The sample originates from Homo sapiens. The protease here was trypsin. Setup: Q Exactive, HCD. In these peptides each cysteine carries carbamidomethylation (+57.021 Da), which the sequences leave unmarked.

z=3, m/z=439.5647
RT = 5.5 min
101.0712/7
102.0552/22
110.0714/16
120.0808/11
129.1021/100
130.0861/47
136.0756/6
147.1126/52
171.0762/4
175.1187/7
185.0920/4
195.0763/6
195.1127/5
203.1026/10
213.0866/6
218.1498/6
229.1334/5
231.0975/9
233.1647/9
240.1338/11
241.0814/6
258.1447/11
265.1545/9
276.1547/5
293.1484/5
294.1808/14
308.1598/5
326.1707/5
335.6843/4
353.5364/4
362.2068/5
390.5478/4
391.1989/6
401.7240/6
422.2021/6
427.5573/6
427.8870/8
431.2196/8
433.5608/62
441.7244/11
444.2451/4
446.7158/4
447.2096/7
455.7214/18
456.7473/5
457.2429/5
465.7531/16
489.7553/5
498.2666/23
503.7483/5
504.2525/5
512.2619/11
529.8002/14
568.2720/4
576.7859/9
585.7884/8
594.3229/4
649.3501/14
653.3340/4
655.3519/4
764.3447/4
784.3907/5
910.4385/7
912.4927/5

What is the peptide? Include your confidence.
1. EEKQRQELEK [99%]

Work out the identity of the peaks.
* 101.07 = immonium Q
* 102.06 = a1
* 129.10 = y1-H2O
* 130.09 = y1-NH3
* 147.11 = y1
* 185.09 = b3-H2O++
* 231.10 = a2
* 241.08 = b2-H2O
* 258.14 = y2-H2O
* 276.15 = y2
* 353.54 = y8+++
* 391.20 = b6-H2O++
* 401.72 = y6++
* 433.56 = p-H2O+++
* 455.72 = b7-H2O++
* 456.75 = y7-H2O++
* 457.24 = y7-NH3++
* 465.75 = y7++
* 512.26 = b8-H2O++
* 529.80 = y8++
* 576.79 = b9-H2O++
* 585.79 = b9++
* 594.32 = y9++
* 653.33 = b5-H2O
* 910.44 = b7-H2O
* 912.49 = y7-H2O